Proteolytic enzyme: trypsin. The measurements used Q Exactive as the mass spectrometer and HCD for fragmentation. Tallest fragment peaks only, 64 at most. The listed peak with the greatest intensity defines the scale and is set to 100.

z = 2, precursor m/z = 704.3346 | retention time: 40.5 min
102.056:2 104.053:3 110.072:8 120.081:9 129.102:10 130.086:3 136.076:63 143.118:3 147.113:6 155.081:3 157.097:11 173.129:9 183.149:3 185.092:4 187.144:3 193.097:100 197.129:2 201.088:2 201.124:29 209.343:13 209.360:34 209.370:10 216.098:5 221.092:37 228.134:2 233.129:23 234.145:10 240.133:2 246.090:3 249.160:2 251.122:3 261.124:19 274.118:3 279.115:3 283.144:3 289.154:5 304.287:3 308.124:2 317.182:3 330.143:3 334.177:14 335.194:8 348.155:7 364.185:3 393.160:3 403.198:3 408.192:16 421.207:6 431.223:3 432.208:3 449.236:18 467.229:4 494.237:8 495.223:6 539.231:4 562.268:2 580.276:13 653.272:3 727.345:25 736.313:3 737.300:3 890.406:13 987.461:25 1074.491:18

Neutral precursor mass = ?
First m/z − 1.00728, then × 2: 1406.655 Da.

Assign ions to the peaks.
immonium M 104.053; immonium F 120.081; y1-H2O 129.102; y1-NH3 130.086; immonium Y 136.076; y1 147.113; internal SP-CO 157.097; internal IS-CO 173.129; internal SP 185.092; a2 193.097; internal IS 201.124; internal NT 216.098; b2 221.092; internal PY-CO 233.129; y2 234.145; internal MN 246.090; internal FM-CO 251.122; internal PY 261.124; internal FM 279.115; y3-H2O 317.182; internal SPY-H2O 330.143; b3 334.177; y3 335.194; internal SPY 348.155; internal YIS 364.185; internal FMN 393.160; b4-H2O 403.198; internal PYF 408.192; b4 421.207; y4-H2O 431.223; y4-NH3 432.208; y4 449.236; y8 2+ 494.237; internal SPYF 495.223; internal PYFM 539.231; y5-H2O 562.268; y5 580.276; internal PYFMN 653.272; y6 727.345; y7 890.406; y8 987.461; y9 1074.491

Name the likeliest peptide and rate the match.
GYISPYFMNTSK [confident]

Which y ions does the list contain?
y1, y2, y3, y4, y5, y6, y7, y8 and y9.

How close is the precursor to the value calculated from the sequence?
The deviation from the calculated m/z of 704.3343 is +0.4 ppm.

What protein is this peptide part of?
Heat shock protein 60 (A0A1I8JF38), residues 225 to 236; number of other genes with the same peptide: 3.

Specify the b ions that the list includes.
b2, b3 and b4.